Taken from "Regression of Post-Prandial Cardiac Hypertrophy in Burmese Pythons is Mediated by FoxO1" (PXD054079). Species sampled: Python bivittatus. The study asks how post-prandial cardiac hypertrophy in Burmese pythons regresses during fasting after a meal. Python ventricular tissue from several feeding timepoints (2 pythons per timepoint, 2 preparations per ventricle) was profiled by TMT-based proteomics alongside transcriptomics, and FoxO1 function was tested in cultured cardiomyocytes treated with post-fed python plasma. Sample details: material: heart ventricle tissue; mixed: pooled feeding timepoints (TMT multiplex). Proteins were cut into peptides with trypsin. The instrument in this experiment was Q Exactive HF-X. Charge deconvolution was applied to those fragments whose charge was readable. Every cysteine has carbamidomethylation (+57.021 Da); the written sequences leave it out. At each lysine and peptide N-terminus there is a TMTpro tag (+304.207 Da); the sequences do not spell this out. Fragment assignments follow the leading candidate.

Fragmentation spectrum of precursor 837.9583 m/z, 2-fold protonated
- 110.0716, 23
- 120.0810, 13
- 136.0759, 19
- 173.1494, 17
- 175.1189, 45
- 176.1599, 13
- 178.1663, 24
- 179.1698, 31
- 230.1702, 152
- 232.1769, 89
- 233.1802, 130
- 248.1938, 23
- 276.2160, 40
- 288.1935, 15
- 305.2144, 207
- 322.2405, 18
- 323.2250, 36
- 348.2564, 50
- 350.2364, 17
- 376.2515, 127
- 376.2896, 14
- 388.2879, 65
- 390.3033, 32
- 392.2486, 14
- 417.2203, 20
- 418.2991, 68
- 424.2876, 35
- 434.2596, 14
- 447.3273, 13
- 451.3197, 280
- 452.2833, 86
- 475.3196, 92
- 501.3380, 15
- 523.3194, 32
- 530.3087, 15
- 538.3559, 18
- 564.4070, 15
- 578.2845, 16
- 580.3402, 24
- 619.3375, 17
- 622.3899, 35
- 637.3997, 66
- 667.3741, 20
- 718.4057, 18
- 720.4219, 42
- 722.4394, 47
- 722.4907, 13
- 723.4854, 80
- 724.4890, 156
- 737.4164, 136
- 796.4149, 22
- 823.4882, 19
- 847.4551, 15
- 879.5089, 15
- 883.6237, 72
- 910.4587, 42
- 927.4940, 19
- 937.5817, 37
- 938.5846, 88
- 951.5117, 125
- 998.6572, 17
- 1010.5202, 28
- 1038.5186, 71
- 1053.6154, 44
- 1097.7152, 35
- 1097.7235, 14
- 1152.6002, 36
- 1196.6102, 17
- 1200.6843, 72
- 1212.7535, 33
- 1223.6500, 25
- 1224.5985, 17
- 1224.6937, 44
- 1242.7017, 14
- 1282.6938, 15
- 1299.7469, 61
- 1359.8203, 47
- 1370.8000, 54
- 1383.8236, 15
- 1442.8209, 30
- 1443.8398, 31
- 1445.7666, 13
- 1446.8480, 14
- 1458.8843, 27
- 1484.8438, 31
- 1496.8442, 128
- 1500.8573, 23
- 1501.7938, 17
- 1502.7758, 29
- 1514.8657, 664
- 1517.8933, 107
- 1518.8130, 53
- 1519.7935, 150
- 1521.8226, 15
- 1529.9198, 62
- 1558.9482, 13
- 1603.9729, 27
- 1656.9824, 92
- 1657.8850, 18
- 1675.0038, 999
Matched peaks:
451.3197,y1 +K
637.3997,y2 +W
879.5089,y4 +NQ
1152.6002,y7 +GSE
452.2833,b1 +F
523.3194,b2 +A
580.3402,b3 +G
667.3741,b4 +S
796.4149,b5 +E
910.4587,b6 +N
1038.5186,b7 +Q
1224.5985,b8 +W
424.2876,a1
1010.5202,a7
1196.6102,a8
120.0810,imm(F)
305.2144,whole tag
Potential peptides:
#1 FAGSENQWK: 0.90
Modified residues: only the fixed ones; Calculated mass: 1673.9023 Da; Precursor error: -0.1 ppm; Intensity explained: 16%; Backbone bonds with an ion: 8 of 8; Protein's organism: Python bivittatus; Precursor neutral mass: 1673.902 Da